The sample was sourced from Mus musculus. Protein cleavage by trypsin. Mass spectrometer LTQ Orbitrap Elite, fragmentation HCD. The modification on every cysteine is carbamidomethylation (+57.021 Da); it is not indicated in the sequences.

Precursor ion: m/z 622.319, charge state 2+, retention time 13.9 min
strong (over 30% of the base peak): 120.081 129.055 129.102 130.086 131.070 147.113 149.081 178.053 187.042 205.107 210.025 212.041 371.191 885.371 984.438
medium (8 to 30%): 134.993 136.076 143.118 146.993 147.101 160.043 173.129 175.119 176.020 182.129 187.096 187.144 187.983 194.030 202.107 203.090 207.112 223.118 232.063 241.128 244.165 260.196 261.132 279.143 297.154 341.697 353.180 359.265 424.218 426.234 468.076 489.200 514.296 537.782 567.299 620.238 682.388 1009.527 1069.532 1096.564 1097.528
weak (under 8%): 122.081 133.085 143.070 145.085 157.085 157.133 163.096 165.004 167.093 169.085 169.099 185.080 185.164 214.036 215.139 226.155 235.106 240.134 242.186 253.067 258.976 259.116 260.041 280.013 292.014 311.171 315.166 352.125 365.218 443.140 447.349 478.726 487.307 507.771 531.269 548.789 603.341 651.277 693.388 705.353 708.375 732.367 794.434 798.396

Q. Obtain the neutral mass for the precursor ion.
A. Computed: 1242.623 Da. Method: (m/z − 1.00728) × 2.

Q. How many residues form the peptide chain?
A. The peptide has 10 residues.

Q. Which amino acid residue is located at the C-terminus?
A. Lysine, K.

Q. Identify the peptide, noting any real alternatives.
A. FSSYREDVLK
Confidence: confident
Competing matches: none in contention

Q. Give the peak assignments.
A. {"y1 +K": 147.113, "y2 +L": 260.196, "y3 +V": 359.265, "y5 +ED": 603.341, "y8 +SYR": 1009.527, "y9 +S": 1096.564, "y9(2+)": 548.789, "b2 +FS": 235.106, "b7": 885.371, "b8 +V": 984.438, "b9 +L": 1097.528, "y1-H2O": 129.102, "y1-NH3": 130.086, "y2-H2O": 242.186, "a2": 207.112, "a9": 1069.532, "F immonium": 120.081, "Y immonium": 136.076}

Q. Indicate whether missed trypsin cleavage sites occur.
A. 1, namely after R5.

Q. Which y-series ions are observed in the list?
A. y1, y2, y3, y5, y8 and y9.

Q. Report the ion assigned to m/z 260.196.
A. The m/z 260.196 peak is y2, meaning the last 2 residues (LK), charge 1+.

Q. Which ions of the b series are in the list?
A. b2, b7, b8 and b9.